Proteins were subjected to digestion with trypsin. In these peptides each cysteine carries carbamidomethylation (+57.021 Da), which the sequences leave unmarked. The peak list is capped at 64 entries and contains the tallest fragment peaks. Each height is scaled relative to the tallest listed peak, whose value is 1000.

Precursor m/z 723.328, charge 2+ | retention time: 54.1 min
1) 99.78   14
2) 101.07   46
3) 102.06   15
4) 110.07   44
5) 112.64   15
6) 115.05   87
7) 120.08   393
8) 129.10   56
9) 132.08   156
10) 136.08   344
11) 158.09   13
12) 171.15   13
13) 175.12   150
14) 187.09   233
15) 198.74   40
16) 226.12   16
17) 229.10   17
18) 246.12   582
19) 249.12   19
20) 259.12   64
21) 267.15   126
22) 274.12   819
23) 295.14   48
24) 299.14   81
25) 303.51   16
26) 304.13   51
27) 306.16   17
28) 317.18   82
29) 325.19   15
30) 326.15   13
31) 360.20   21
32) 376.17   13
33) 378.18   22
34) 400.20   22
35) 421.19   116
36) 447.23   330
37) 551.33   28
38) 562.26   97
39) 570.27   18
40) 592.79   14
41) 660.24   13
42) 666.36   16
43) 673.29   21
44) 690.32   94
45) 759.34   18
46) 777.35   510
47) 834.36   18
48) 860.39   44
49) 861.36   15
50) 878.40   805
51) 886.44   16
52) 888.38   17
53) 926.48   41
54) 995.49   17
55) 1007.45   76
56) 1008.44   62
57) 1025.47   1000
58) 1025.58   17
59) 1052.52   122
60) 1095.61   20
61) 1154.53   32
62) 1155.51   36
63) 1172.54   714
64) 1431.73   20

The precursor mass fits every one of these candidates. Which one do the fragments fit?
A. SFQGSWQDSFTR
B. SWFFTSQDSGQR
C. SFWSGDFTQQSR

Option B, SWFFTSQDSGQR.

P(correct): 0.99
Fragment assignments: imm(Q) at 101.07 | imm(F) at 120.08 | y1-NH3 at 158.09 | y1 at 175.12 | a2 at 246.12 | FT internal at 249.12 | FF-CO internal at 267.15 | b2 at 274.12 | FF internal at 295.14 | y3 at 360.20 | b3 at 421.19 | y4 at 447.23 | y5 at 562.26 | y6-NH3 at 673.29 | y6 at 690.32 | y7-H2O at 759.34 | y7 at 777.35 | y8-H2O at 860.39 | y8 at 878.40 | y9-H2O at 1007.45 | y9-NH3 at 1008.44 | y9 at 1025.47 | y10-H2O at 1154.53 | y10-NH3 at 1155.51 | y10 at 1172.54